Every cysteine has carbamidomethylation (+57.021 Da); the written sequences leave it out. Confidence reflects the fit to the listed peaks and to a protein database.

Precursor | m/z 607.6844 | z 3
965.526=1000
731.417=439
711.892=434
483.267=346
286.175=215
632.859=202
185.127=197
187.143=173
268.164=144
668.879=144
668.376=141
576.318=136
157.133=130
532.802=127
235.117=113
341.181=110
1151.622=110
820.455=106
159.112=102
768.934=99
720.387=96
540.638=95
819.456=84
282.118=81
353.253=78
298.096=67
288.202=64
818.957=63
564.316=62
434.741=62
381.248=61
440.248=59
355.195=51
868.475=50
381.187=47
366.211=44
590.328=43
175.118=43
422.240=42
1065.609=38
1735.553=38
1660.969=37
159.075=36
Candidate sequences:
* LATLSALSVPHPQAFLR | confident, 99%
Formula: C84H137N23O22
Calculated monoisotopic mass: 1820.0309 Da
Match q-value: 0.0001
Protein's organism: Mycolicibacterium smegmatis
Precursor neutral mass: 1820.031 Da
Stretches of unproven order: L1-A2, P12-F15
Explained peaks: 175.118 [y1], 288.202 [y2], 731.417 [y6], 366.211 [y6++], 868.475 [y7], 434.741 [y7++], 965.526 [y8], 483.267 [y8++], 532.802 [y9++], 1151.622 [y10], 576.318 [y10++], 632.859 [y11++], 668.376 [y12++], 711.892 [y13++], 818.957 [y15++], 185.127 [b2], 286.175 [b3], 268.164 [b3-H2O], 381.248 [b4-H2O], 157.133 [a2], 159.075 [int. SA], 235.117 [int. PH], 668.879 [y12++ M+1], 819.456 [y15++ M+1]

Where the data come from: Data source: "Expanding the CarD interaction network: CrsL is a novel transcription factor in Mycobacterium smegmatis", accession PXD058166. Biological source: Mycolicibacterium smegmatis. Experimental condition: material: cells; genotype: ApeB-FLAG; treatment: anhydrotetracycline induction; dose: 10 ng/mL anhydrotetracycline; time: stationary phase (24 h); medium: Middlebrook 7H9 with 0.2% glycerol and 0.05% Tween 80; extract: anti-FLAG immunoprecipitation eluate. The protease here was trypsin. Acquired on Orbitrap Fusion Lumos with HCD.